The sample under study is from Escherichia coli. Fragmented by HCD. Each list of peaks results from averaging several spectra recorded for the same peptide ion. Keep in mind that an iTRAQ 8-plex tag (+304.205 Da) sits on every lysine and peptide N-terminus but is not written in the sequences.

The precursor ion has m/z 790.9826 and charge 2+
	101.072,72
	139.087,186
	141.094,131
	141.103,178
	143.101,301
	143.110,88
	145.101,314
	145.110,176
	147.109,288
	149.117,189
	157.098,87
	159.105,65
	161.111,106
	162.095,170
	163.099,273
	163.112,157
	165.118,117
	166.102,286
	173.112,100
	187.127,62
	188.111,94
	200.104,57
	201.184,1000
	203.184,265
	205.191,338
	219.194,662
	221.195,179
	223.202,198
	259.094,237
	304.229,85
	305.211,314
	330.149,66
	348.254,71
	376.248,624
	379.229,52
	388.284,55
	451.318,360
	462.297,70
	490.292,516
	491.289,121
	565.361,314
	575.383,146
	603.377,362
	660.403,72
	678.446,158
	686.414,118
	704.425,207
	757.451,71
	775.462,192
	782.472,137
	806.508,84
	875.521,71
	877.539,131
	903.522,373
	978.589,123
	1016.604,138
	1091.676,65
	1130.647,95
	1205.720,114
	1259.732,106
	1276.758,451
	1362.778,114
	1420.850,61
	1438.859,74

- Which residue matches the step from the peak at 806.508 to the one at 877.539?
  The observed gap, 71.031, agrees with the residue mass of alanine (A), 71.037.

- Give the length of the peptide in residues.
  The peptide is 9 residues long.

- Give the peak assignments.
  376.248: b1
490.292: b2
903.522: b6
603.377: b3
451.318: y1
305.211: tag ion
565.361: y2
704.425: b4
775.462: b5
678.446: y3
575.383: a3
1016.604: b7
782.472: precursor-NH3++
877.539: y5
978.589: y6
491.289: b2 isotope
686.414: b4-H2O
1205.720: y8
1130.647: b8
806.508: y4
101.072: immonium Q
348.254: a1
757.451: b5-H2O
875.521: a6
462.297: a2
1091.676: y7

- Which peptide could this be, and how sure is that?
  #1 ANLTAQINK: 99%

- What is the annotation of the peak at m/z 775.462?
  That's b5 at m/z 775.462, in other words the first 5 residues (ANLTA), charge 1+.